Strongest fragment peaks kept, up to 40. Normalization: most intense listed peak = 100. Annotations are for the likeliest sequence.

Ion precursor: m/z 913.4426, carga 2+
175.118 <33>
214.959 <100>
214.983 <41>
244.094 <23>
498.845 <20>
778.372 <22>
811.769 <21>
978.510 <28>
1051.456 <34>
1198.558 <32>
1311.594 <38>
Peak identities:
- y1 +R, 175.12
- y6, 778.37
- y9 +GES, 1051.46
- y10 +F, 1198.56
Likeliest peptide: AMGAIALFGESYPDEVR - fairly confident, 90%
Mods: none | Chemical formula: C81H124N20O26S | Precursor mass error: -0.5 ppm | Matched intensity: 31% | Backbone bonds with an ion: 4 of 16 | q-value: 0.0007 | Protein: Alanine--tRNA ligase (alaS, P9WFW7) | Protein's organism: Mycobacterium tuberculosis

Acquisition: The specimen is from Mycobacterium tuberculosis. Enzyme: trypsin. The instrument in this experiment was Q Exactive.